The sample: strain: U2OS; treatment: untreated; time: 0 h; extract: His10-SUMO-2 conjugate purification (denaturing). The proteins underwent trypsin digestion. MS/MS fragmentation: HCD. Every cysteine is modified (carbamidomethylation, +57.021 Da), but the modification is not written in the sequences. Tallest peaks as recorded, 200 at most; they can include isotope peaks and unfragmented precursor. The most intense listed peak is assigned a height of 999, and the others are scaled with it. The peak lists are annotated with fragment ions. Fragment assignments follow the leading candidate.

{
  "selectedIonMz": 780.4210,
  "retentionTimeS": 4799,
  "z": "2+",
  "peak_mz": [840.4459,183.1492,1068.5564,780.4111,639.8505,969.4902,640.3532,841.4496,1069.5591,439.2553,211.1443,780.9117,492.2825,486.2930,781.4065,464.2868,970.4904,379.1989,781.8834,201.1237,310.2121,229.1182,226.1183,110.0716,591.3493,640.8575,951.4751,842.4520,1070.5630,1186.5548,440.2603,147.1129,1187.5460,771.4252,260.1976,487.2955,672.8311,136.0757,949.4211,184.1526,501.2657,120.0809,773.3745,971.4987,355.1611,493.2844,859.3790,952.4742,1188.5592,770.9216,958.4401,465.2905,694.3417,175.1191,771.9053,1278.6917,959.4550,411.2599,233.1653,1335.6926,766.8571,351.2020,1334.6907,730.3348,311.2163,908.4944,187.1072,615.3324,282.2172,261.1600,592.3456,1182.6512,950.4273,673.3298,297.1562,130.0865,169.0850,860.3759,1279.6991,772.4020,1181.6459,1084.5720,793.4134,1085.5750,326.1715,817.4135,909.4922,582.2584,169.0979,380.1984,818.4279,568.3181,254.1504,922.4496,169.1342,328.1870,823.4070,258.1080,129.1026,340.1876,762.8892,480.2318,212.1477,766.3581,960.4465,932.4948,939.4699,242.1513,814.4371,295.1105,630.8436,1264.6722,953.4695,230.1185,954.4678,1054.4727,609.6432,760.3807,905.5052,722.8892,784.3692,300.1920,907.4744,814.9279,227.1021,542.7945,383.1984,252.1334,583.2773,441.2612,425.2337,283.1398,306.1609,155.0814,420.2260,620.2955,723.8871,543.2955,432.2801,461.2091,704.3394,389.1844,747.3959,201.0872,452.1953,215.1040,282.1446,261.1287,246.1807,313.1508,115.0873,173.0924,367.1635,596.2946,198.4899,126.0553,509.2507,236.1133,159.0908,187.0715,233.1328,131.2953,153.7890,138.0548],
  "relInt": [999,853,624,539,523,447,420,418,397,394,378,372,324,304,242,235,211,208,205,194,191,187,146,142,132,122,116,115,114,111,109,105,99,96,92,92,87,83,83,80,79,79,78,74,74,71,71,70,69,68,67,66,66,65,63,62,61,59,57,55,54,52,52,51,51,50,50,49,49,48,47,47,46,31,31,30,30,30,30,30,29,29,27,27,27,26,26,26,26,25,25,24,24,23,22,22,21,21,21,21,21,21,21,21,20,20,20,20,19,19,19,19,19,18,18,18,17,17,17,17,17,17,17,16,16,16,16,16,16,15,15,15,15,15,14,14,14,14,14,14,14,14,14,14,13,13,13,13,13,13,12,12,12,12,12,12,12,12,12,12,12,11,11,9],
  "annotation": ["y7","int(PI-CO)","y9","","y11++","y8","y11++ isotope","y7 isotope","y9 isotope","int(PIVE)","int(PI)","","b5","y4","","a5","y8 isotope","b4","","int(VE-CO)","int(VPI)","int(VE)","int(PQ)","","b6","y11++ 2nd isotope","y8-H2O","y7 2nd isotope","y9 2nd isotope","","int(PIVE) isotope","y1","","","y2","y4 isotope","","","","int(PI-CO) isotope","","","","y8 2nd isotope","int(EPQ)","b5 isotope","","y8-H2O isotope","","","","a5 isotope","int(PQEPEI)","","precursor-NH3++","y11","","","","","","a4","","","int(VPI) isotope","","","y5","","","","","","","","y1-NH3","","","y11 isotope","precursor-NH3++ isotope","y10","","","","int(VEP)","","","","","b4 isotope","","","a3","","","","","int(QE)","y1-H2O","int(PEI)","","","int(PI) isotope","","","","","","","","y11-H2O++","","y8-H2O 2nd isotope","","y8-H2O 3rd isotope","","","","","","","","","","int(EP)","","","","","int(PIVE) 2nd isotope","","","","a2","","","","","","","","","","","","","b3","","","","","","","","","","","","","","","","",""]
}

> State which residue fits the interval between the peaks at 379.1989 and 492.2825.
Gap 113.0836: leucine or isoleucine (L/I), residue mass 113.0841.

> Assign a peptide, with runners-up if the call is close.
(pyro)-QAVPIVEPQEPEIK
Match confidence: 99%
Next best: none found

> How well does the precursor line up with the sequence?
Computed m/z 780.4194, giving +2.0 ppm error.

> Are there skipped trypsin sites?
There are none.

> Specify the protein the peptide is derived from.
Transcription factor 20 (TCF20, Q9UGU0), residues 1600 to 1613.